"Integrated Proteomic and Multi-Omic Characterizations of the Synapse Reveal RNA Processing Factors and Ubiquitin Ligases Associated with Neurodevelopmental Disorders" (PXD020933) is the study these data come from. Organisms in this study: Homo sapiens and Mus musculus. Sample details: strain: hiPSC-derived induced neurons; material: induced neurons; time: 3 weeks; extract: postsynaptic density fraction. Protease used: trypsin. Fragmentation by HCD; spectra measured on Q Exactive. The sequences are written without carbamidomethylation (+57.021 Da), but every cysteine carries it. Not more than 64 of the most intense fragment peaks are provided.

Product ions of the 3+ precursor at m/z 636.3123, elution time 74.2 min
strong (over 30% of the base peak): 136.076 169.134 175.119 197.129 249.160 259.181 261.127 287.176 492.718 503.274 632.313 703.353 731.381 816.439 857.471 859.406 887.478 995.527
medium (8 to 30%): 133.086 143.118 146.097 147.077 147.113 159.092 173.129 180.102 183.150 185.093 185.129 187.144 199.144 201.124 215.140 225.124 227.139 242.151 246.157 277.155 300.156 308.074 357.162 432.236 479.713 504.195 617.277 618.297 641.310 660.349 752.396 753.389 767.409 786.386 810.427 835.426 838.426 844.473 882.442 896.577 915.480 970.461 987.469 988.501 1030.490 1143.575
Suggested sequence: [+26.0157]-AVCM[+15.9949]LSNTTAIAEAWAR (85%)
Calculated monoisotopic mass: 1905.9077 Da | Precursor mass error: +3.9 ppm | Bonds covered: 12 of 16 | Precursor neutral mass: 1905.915 Da | Residues the ladder does not order: A1-V2, S6-T9
Ion assignments: 703.353 = y6 | 169.134 = a2 | 175.119 = y1 | 816.439 = y7 | 887.478 = y8 | 632.313 = y5 | 503.274 = y4 | 197.129 = b2 | 617.277 = b5 | 504.195 = b4 | 432.236 = y3 | 159.092 = Imm-W | 357.162 = b3 | 246.157 = y2